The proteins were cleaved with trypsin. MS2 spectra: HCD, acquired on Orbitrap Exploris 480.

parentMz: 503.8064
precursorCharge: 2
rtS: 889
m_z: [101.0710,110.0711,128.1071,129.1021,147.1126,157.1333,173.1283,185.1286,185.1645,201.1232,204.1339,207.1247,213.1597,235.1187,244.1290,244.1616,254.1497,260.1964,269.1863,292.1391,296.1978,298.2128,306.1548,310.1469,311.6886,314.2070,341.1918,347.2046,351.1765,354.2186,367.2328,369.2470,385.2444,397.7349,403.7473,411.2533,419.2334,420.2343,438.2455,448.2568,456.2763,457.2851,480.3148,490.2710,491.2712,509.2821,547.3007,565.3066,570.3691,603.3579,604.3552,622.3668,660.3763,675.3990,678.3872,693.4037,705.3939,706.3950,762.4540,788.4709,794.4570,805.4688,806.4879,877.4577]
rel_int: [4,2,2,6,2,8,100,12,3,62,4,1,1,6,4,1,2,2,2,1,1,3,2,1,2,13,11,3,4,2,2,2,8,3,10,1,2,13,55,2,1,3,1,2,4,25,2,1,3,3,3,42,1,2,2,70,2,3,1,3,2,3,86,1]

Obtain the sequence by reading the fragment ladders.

At charge 2+, a precursor m/z of 503.8064 gives a neutral mass of 1005.598 Da.

y ions: C-terminus first, starting mass water plus a proton (19.018):
y1 147.1126: +128.0948 = K
y2 204.1339: +57.0213 = G
y3 341.1918: +137.0579 = H
y4 438.2455: +97.0537 = P
y5 509.2821: +71.0366 = A
y6 622.3668: +113.0847 = L/I
y7 693.4037: +71.0369 = A
y8 806.4879: +113.0842 = L/I
What is left from the last y ion to MH+: 200.12 = maybe L/I + S, or T + V; order not shown

b ions in order from the N-terminus, measured from a proton (1.007):
b2 201.1232: +200.1159 = maybe L/I + S, or T + V; order not shown
b3 314.2070: +113.0838 = L/I
b4 385.2444: +71.0374 = A

So far the sequence reads [200.1159]LALAPHGK, with masses in place of the unread parts. I and L are not distinguished.

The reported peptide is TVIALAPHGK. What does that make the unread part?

200.1159 Da is TV, whose residues add up to 200.116.
Its calculated mass is 1005.597 Da, and the precursor gives 1005.598.

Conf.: 99%
Fragment annotation: 110.0711 (imm(H)), 129.1021 (y1-18), 147.1126 (y1), 157.1333 (internal-IA-28), 173.1283 (a2), 185.1286 (internal-IA), 185.1645 (internal-VI-28), 201.1232 (b2), 204.1339 (y2), 207.1247 (internal-PH-28), 213.1597 (internal-VI), 235.1187 (internal-PH), 292.1391 (internal-PHG), 296.1978 (b3-18), 298.2128 (internal-IAL), 306.1548 (internal-APH), 311.6886 (y6^2), 314.2070 (b3), 341.1918 (y3), 347.2046 (y7^2), 367.2328 (b4-18), 369.2470 (internal-IALA), 385.2444 (b4), 403.7473 (y8^2), 420.2343 (y4-18), 438.2455 (y4), 480.3148 (b5-18), 509.2821 (y5), 622.3668 (y6), 693.4037 (y7), 806.4879 (y8)